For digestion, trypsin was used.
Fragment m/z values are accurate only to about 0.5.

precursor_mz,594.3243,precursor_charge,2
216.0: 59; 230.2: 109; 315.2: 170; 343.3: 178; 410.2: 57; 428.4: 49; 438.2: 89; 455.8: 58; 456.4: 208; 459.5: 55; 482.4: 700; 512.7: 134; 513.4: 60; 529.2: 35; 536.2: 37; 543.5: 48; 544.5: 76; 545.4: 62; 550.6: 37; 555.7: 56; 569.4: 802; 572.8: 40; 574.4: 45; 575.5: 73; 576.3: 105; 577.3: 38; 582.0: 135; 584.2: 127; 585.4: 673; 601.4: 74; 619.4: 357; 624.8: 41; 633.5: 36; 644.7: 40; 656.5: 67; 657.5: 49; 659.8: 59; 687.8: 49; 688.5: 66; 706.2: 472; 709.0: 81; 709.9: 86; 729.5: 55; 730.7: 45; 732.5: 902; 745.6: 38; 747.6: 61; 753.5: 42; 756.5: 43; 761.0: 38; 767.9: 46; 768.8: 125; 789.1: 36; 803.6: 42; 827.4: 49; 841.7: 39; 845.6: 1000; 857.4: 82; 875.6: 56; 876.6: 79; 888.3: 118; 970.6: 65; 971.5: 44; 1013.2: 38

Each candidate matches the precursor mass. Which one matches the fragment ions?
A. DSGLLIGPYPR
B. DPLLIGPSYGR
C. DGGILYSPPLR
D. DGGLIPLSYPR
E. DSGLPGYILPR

Answer: C

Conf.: firm
Annotation: 482.4 is y4 | 569.4 is y5 | 732.5 is y6 | 845.6 is y7 | 230.2 is b3 | 343.3 is b4 | 456.4 is b5 | 619.4 is b6 | 438.2 is b5-H2O | 601.4 is b6-H2O | 688.5 is b7-H2O | 315.2 is a4 | 428.4 is a5 | 585.4 is prec-H2O++